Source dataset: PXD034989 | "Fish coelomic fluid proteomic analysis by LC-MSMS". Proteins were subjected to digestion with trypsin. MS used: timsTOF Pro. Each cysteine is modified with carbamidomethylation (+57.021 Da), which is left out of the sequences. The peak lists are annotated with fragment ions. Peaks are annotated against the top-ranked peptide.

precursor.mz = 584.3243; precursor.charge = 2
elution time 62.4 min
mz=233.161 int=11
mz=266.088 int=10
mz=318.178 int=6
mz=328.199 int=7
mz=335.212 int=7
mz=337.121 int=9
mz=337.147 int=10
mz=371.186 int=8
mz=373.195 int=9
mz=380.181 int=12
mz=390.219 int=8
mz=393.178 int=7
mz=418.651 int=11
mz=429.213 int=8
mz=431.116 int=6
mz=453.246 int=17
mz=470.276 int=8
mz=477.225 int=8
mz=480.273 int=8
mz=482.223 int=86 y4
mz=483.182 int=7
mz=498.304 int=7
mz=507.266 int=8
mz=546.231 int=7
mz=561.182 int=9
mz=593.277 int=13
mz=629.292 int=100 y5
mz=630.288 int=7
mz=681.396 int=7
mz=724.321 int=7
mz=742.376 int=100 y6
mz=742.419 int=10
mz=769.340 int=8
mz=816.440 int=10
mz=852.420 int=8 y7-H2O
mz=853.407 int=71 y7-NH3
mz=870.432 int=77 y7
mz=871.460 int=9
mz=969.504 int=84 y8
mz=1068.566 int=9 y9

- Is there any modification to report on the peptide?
  None to report.

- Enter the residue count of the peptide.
  Its length is 10 residues.

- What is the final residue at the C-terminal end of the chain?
  K = lysine.

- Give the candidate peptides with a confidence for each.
  * VVVQLFGYDK, 0.99

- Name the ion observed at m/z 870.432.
  You are looking at y7 at m/z 870.432, which corresponds to the last 7 residues (QLFGYDK), charge 1+.

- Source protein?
  Complement C5-like (LOC113080098, A0A6P6NIZ7, Carassius auratus), residues 40 to 49; it is shared, with other genes numbering 12.

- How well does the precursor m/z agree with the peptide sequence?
  +0.4 ppm, based on a calculated m/z of 584.3241.